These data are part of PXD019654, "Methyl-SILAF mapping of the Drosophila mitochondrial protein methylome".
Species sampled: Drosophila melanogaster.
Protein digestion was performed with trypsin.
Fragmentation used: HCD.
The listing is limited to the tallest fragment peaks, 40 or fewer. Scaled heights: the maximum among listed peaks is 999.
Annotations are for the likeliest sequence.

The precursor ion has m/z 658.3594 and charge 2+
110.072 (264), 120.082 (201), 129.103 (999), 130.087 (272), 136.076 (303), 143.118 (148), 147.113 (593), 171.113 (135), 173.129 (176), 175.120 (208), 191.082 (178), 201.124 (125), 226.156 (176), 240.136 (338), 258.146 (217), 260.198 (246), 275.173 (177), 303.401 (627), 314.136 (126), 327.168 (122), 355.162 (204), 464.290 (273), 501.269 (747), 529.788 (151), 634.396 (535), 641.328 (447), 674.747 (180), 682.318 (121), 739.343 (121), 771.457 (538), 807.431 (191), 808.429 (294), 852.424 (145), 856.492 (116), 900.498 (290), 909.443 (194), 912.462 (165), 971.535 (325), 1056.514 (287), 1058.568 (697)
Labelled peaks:
y1: 147.113
y2: 260.198
y4: 464.290
y6: 634.396
y7: 771.457
y8: 900.498
y9: 971.535
y10: 1058.568
y10²⁺: 529.788
b3: 258.146
b7: 682.318
b8: 739.343
b9: 852.424
b10: 909.443
b11: 1056.514
y1-H2O: 129.103
y1-NH3: 130.087
b3-H2O: 240.136
b4-H2O: 327.168
int(GI-CO): 143.118
int(GI): 171.113
int(SI-CO): 173.129
int(SI): 201.124
imm H: 110.072
imm F: 120.082
Call: GSISAEHGIGFLK
Chance of being right: 99%
Error: +8.4 ppm | Bonds covered: 10 of 12 | Measured neutral mass: 1314.704 Da